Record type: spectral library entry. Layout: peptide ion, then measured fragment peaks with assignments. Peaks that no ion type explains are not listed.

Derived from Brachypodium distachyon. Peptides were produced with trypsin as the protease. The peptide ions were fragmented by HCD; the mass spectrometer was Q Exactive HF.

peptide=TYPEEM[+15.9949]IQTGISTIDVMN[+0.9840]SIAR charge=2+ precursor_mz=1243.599
175.120 [34] y1
199.109 [15] PE-CO internal
227.101 [18] PE internal
237.123 [26] a2
265.117 [17] b2
356.146 [47] PEE internal
446.272 [100] y4
503.181 [49] PEEM[+15.9949] internal
561.298 [54] y5
616.264 [42] PEEM[+15.9949]I internal
692.340 [38] y6
744.321 [20] PEEM[+15.9949]IQ internal
791.404 [34] y7
906.431 [38] y8
1120.556 [23] y10
1207.599 [71] y11
1377.698 [45] y13
1478.735 [30] y14
1589.788 [29] y15-NH3
1606.781 [18] y15
How sure: near certain

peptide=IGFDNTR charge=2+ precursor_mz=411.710
112.087 [2] imm(R-NH3)
120.081 [43] imm(F)
143.118 [11] a2
158.093 [2] y1-NH3
171.113 [22] b2
175.119 [14] y1
177.102 [5] GF-CO internal
205.098 [2] GF internal
216.099 [1] NT internal
230.077 [1] DN internal
235.108 [1] FD-CO internal
259.140 [3] y2-NH3
263.103 [2] FD internal
276.166 [3] y2
373.183 [3] y3-NH3
390.210 [28] y3
487.229 [1] y4-H2O
488.212 [3] y4-NH3
505.237 [22] y4
652.305 [29] y5
692.298 [3] y6-NH3
709.326 [100] y6
How sure: near certain